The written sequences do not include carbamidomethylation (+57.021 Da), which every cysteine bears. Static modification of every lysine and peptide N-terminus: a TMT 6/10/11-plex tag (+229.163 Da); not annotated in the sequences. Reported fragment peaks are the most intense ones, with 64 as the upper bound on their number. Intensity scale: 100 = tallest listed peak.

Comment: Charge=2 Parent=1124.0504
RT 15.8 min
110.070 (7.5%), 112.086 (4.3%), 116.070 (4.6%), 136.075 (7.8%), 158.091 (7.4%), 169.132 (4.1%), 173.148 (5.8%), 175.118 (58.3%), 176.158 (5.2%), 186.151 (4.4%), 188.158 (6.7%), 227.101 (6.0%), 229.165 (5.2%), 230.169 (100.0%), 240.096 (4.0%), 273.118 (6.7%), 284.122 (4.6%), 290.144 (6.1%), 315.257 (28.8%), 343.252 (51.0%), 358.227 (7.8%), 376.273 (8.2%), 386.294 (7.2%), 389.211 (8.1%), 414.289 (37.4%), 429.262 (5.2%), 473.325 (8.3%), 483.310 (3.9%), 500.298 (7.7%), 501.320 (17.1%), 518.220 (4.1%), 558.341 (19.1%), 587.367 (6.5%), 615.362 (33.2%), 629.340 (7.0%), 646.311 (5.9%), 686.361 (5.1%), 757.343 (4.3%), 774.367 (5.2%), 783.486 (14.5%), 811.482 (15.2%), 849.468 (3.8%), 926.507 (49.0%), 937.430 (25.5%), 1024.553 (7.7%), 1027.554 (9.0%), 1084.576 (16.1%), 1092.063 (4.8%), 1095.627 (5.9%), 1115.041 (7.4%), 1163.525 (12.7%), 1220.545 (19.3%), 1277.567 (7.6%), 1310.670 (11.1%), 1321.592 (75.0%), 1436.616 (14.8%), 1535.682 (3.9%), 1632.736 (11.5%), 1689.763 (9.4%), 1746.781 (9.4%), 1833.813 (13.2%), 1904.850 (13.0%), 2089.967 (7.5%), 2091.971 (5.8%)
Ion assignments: 175.118 [y1 +R], 290.144 [y2 +D], 389.211 [y3 +V], 646.311 [y5 +QE], 774.367 [y6 +Q], 937.430 [y7 +Y], 1163.525 [y9 +PE], 1220.545 [y10 +G], 1321.592 [y11 +T], 1436.616 [y12 +D], 1535.682 [y13 +V], 1632.736 [y14 +P], 1689.763 [y15 +G], 1746.781 [y16 +G], 1833.813 [y17 +S], 1904.850 [y18 +A], 343.252 [b1 +L], 414.289 [b2 +A], 501.320 [b3 +S], 558.341 [b4 +G], 615.362 [b5 +G], 811.482 [b7 +PV], 926.507 [b8 +D], 1027.554 [b9 +T], 1084.576 [b10 +G], 1310.670 [b12 +PE], 158.091 [y1-NH3], 273.118 [y2-NH3], 757.343 [y6-NH3], 483.310 [b3-H2O], 315.257 [a1], 386.294 [a2], 473.325 [a3], 587.367 [a5], 783.486 [a7], 1115.041 [parent-H2O^2+], 227.101 [int PE], 284.122 [int GPE], 518.220 [int PEYQ], 112.086 [immonium R-NH3], 136.075 [immonium Y], 230.169 [whole tag]
Rank 1: LASGGPVDTGPEYQQEVDR
Certainty: almost certain, 99%
Share of listed intensity explained: 85%; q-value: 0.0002; Observed mass: 2246.086 Da

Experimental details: Proteins were cut into peptides with trypsin. Fragmented by HCD.